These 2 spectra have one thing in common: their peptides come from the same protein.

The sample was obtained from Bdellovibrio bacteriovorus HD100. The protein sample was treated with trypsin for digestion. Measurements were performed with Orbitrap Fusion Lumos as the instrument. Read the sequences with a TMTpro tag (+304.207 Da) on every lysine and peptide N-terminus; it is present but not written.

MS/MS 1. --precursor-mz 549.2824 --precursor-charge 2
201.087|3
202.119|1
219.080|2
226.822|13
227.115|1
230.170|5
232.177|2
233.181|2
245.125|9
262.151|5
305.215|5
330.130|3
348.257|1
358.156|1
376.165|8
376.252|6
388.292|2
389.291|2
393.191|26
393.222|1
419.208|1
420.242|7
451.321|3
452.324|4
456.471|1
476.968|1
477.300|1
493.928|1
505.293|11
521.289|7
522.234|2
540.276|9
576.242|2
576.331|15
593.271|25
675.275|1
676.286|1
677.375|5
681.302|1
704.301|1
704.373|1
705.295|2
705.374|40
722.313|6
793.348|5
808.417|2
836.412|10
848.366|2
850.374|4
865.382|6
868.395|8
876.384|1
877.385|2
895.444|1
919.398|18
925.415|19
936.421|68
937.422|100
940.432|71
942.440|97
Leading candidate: AEAEMSR - near certain
Fragment ions: b4 at 705.374; y3 at 393.191; y5 at 593.271; b3 at 576.331; b2 at 505.293; b5 at 836.412; precursor-H2O^2+ at 540.276; y2-NH3 at 245.125; y3-NH3 at 376.165; b1 at 376.252; y6 at 722.313; y2 at 262.151; a4 at 677.375; cleaved tag at 305.215; internal EAE at 330.130; y5-NH3 at 576.242; a5 at 808.417; y4 at 522.234; a2 at 477.300; a1 at 348.257; y6-H2O at 704.301

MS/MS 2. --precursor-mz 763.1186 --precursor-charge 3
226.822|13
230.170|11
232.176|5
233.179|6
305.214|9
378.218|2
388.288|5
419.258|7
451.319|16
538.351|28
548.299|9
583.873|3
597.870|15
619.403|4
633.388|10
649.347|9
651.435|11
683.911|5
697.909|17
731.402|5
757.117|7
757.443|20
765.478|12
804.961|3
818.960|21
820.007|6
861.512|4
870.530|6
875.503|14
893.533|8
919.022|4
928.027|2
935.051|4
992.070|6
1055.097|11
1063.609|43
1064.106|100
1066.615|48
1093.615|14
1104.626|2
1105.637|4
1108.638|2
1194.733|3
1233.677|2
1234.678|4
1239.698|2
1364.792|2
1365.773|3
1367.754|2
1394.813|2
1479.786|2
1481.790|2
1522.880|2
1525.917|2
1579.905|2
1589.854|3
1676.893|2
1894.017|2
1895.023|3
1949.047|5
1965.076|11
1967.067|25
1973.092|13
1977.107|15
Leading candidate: NETLKAEQNLSK - near certain
Fragment ions: y2 at 538.351; b9^2+ at 818.960; precursor-NH3^3+ at 757.443; b7^2+ at 697.909; y1 at 451.319; b5^2+ at 597.870; b10^2+ at 875.503; y7 at 1093.615; y4 at 765.478; y3 at 651.435; b6^2+ at 633.388; b3 at 649.347; b2 at 548.299; cleaved tag at 305.214; y5 at 893.533; b1 at 419.258; precursor-H2O^3+ at 757.117; y10^2+ at 870.530; y9^2+ at 820.007; b11^2+ at 919.022; y11^2+ at 935.051; b5 at 1194.733; b7 at 1394.813; y8 at 1525.917; b8 at 1522.880

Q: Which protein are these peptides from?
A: Uncharacterized protein (Bd2697, Q6MJS2).

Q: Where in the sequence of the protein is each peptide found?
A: NETLKAEQNLSK (191-202), AEAEMSR (235-241).

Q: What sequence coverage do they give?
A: The covered part amounts to 19 of 407 residues (5%).